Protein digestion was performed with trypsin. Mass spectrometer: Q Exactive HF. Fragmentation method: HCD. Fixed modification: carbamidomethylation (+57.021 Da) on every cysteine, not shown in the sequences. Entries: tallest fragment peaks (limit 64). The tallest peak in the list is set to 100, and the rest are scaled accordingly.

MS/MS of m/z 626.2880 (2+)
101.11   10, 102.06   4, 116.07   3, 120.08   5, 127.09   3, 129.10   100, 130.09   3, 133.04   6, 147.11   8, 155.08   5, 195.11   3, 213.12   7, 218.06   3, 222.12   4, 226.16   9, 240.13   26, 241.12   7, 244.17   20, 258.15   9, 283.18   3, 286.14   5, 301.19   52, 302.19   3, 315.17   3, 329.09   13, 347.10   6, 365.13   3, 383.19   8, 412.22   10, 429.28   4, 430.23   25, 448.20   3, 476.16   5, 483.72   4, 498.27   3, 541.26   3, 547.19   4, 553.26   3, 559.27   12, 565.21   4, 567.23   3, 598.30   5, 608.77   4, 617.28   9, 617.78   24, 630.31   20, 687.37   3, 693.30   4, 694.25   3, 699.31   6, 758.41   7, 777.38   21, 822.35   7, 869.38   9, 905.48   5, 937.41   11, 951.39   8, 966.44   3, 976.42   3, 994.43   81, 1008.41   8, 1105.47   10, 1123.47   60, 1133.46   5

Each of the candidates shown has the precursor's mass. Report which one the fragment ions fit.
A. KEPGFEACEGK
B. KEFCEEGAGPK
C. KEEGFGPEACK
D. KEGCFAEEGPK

Answer: D

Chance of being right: 99%
Interpreted peaks:
101.11 → a1+
102.06 → immonium E
120.08 → immonium F
127.09 → internal GP-CO
129.10 → y1-H2O+
130.09 → y1-NH3+
133.04 → immonium C(cam)
147.11 → y1+
155.08 → internal GP
218.06 → internal GC
226.16 → y2-H2O+
240.13 → b2-H2O+
241.12 → b2-NH3+
244.17 → y2+
258.15 → b2+
283.18 → y3-H2O+
301.19 → y3+
315.17 → b3+
329.09 → internal EGC-H2O
347.10 → internal EGC
365.13 → internal GCF
412.22 → y4-H2O+
430.23 → y4+
541.26 → y5-H2O+
559.27 → y5+
617.28 → precursor-H2O++
617.78 → precursor-NH3++
630.31 → y6+
693.30 → b6+
777.38 → y7+
822.35 → b7+
937.41 → y8+
951.39 → b8+
976.42 → y9-H2O+
994.43 → y9+
1008.41 → b9+
1105.47 → b10+
1123.47 → y10+